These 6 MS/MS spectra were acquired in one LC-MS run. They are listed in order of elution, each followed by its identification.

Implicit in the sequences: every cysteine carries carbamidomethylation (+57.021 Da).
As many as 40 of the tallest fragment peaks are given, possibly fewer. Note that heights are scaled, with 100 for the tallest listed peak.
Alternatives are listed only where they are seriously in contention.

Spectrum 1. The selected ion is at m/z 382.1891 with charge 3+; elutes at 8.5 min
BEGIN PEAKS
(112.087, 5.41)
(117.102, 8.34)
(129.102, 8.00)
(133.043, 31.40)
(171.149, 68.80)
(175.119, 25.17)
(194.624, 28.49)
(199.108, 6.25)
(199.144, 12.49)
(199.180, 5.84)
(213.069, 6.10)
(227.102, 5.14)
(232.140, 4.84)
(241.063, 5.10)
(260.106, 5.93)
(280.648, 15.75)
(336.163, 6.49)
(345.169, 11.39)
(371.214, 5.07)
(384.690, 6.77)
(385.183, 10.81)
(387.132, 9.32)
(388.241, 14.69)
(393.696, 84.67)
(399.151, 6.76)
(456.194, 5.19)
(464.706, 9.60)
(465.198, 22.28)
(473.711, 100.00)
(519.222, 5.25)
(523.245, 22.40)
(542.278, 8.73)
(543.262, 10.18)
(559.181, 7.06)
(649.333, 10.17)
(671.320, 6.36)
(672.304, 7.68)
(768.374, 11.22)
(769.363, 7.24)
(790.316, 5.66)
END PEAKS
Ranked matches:
  VVCPEGDGRR: 99%
Monoisotopic mass: 1143.5455 Da | Precursor mass error: -0.0 ppm | Specificity: one end was not made by the enzyme | Residues the ladder does not order: G6-D7, G8-R9
Labelled peaks: {"Imm-R-17": 112.087, "Imm-C(cam)": 133.043, "a2": 171.149, "y1": 175.119, "y3^2": 194.624, "internal PE-28": 199.108, "b2": 199.144, "internal PE": 227.102, "internal VC": 260.106, "y5^2": 280.648, "y6-18^2": 336.163, "y6^2": 345.169, "y3-17": 371.214, "y7-18^2": 384.690, "y7-17^2": 385.183, "internal CPE": 387.132, "y3": 388.241, "y7^2": 393.696, "internal PEGD": 399.151, "y8-18^2": 464.706, "y8-17^2": 465.198, "y8^2": 473.711, "y9^2": 523.245, "y5-18": 542.278, "y5-17": 543.262, "y6-18": 671.320, "y6-17": 672.304, "y7-18": 768.374, "y7-17": 769.363}

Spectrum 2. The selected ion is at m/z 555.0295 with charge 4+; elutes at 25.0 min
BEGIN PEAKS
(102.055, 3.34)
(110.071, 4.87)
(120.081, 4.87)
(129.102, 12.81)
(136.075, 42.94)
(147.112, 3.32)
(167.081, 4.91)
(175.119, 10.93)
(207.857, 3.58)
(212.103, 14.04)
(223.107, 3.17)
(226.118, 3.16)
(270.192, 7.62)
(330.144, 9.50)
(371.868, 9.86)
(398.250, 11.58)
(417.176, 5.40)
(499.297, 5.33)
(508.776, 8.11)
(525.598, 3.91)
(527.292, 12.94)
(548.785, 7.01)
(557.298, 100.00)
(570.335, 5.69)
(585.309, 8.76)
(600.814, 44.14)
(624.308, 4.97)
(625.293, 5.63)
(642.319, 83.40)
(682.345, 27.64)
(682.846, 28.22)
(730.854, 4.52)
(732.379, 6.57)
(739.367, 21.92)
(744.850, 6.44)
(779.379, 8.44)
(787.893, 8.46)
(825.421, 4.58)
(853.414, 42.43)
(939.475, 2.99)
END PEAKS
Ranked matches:
  RLQEDPNYSPQRFPNAQR picked at isotope +1: 99%
Monoisotopic mass: 2215.0883 Da | Residues the ladder does not order: R1-L2, Q11-R12, P14-Q17
Labelled peaks: {"Imm-E": 102.055, "Imm-F": 120.081, "Imm-Y": 136.075, "y1": 175.119, "internal PN": 212.103, "internal PQ": 226.118, "b2": 270.192, "y9^3": 371.868, "b3": 398.250, "a4": 499.297, "y8^2": 508.776, "y13^3": 525.598, "b4": 527.292, "y9-17^2": 548.785, "y9^2": 557.298, "y5": 585.309, "y10^2": 600.814, "b5-18": 624.308, "b5-17": 625.293, "b5": 642.319, "y11^2": 682.345, "y11^2 isotope": 682.846, "y12-17^2": 730.854, "y6": 732.379, "b6": 739.367, "y13-17^2": 779.379, "y13^2": 787.893, "a7": 825.421, "b7": 853.414}

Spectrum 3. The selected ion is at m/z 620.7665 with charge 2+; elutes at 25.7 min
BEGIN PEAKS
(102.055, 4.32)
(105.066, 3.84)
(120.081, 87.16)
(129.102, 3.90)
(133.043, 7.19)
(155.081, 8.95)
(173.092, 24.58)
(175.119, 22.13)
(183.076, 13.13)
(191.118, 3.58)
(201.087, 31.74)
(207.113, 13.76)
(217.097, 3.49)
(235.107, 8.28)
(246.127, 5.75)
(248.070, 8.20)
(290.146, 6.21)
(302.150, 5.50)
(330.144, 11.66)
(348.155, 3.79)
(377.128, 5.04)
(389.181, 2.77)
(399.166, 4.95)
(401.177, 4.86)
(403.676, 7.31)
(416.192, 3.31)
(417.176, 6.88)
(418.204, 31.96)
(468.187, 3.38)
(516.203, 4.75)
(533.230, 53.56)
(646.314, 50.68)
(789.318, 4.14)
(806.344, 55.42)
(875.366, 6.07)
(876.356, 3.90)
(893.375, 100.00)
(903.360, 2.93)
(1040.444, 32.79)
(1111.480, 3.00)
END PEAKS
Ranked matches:
  EAFSCIDQN[+0.9840]R: 98%
Monoisotopic mass: 1239.5190 Da | Precursor mass error: -0.4 ppm | Residues the ladder does not order: none
Labelled peaks: {"a1": 102.055, "Imm-F": 120.081, "Imm-C(cam)": 133.043, "a2": 173.092, "y1": 175.119, "b2-18": 183.076, "b2": 201.087, "internal FS-28": 207.113, "internal FS-18": 217.097, "internal FS": 235.107, "internal SC": 248.070, "y2": 290.146, "b3-18": 330.144, "b3": 348.155, "y3-17": 401.177, "y6^2": 403.676, "b4-18": 417.176, "y3": 418.204, "y4-17": 516.203, "y4": 533.230, "y5": 646.314, "y6-17": 789.318, "y6": 806.344, "y7-18": 875.366, "y7-17": 876.356, "y7": 893.375, "y8": 1040.444, "y9": 1111.480}

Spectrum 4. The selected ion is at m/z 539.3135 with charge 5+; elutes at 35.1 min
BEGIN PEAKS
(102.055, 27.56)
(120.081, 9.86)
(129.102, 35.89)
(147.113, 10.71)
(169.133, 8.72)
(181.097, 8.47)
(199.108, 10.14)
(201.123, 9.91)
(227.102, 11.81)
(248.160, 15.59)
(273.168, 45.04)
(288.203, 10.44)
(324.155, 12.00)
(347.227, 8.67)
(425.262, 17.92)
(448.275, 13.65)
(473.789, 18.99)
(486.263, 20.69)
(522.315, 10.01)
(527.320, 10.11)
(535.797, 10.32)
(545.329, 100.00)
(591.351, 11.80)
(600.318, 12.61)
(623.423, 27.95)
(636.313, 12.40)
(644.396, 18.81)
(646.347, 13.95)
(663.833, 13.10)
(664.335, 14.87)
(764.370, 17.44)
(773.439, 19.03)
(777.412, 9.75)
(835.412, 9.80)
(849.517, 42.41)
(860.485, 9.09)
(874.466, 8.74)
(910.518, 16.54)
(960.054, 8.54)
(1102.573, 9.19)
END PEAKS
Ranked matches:
  VKKPAVPEPPPPKPVEEVEVPTVTK picked at isotope +1: 99%
Monoisotopic mass: 2690.5259 Da | Residues the ladder does not order: V1-V6, P7-E8, P11-E17
Labelled peaks: {"Imm-E": 102.055, "y1-18": 129.102, "y1": 147.113, "internal PT-18": 181.097, "internal PT": 199.108, "internal TV": 201.123, "internal PE": 227.102, "y2": 248.160, "y5^2": 273.168, "internal PEP": 324.155, "y3": 347.227, "b8^2": 425.262, "y4": 448.275, "b9^2": 473.789, "b10^2": 522.315, "y5-18": 527.320, "y5": 545.329, "b6": 623.423, "y6": 644.396, "y7": 773.439, "b8": 849.517, "b17^2": 910.518, "b18^2": 960.054}

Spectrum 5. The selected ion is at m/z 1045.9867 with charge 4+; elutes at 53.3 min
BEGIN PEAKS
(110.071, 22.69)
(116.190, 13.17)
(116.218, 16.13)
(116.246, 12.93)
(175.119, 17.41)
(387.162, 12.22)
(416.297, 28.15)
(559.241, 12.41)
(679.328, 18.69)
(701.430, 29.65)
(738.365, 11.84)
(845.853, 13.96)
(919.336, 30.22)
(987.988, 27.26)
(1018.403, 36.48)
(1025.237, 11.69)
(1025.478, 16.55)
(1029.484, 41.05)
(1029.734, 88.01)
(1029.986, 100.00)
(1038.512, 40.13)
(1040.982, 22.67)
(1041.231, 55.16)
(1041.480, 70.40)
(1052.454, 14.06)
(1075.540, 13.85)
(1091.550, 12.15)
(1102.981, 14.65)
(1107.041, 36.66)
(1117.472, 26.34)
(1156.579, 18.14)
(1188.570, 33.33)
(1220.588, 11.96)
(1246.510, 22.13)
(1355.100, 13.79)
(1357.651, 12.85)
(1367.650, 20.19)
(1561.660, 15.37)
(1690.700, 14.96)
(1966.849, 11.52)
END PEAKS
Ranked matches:
  RDDSNESDVVESLDEIYHTGTFAQIHEM[+15.9949]QDLGDKLR picked at isotope +2: 99%
Monoisotopic mass: 4177.9135 Da | Residues the ladder does not order: R1-D3, S4-D8, S12-D14, G20-Q24, M28-D30, L31-D33, K34-L35
Labelled peaks: {"Imm-H": 110.071, "y1": 175.119, "b3": 387.162, "y3": 416.297, "b10^2": 559.241, "y11^2": 679.328, "y6": 701.430, "y19^3": 738.365, "b15^2": 845.853, "b8": 919.336, "y17^2": 987.988, "b9": 1018.403, "precursor-64^4": 1029.484, "precursor-64^4 isotope": 1029.734, "precursor-64^4 2nd isotope": 1029.986, "y18^2": 1038.512, "precursor-18^4": 1040.982, "precursor-17^4": 1041.231, "precursor-17^4 isotope": 1041.480, "b18^2": 1052.454, "y9": 1091.550, "b19^2": 1102.981, "y19^2": 1107.041, "b10": 1117.472, "y20-64^2": 1156.579, "y20^2": 1188.570, "y10": 1220.588, "b11": 1246.510, "b24^2": 1355.100, "y11": 1357.651, "b14": 1561.660, "b15": 1690.700, "b17": 1966.849}

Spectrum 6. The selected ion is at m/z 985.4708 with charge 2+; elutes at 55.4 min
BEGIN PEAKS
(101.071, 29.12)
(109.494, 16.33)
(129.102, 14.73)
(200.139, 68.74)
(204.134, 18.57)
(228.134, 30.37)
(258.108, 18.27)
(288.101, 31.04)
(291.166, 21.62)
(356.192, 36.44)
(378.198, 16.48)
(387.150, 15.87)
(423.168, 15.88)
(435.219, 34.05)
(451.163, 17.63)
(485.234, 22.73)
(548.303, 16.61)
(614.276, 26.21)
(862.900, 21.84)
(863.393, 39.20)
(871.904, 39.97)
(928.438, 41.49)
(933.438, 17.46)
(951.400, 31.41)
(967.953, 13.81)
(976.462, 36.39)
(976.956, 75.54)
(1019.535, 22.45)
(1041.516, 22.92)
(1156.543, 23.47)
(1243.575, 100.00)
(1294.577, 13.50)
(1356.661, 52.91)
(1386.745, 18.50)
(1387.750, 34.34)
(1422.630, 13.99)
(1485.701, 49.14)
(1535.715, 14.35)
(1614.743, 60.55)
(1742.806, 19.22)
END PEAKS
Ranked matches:
  NLQEEISDLTEQLGSSGK + a sodium ion in place of a proton (+21.982 Da) (site open): 90%
Labelled peaks: {"Imm-Q": 101.071, "y1-18": 129.102, "a2": 200.139, "y2": 204.134, "b2": 228.134, "internal QE": 258.108, "y3": 291.166, "b3": 356.192, "y4": 378.198, "internal QEE": 387.150, "y5": 435.219, "b4": 485.234, "y6": 548.303, "b5": 614.276, "y16-18^2": 862.900, "y16-17^2": 863.393, "y16^2": 871.904, "y17^2": 928.438, "b8": 951.400, "precursor-18^2": 976.462, "precursor-17^2": 976.956, "y10": 1019.535, "y11": 1156.543, "y12": 1243.575, "b11": 1294.577, "y13": 1356.661, "b12": 1422.630, "y14": 1485.701, "b13": 1535.715, "y15": 1614.743, "y16": 1742.806}

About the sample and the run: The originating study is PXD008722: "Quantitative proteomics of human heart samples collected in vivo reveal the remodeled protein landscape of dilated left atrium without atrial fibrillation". Sample: Homo sapiens. Conditions of this sample: material: right atrium biopsy; clinical group: mitral valve regurgitation; fraction: 9. Proteolysis was carried out with trypsin. Instrument: Q Exactive; fragmentation: HCD.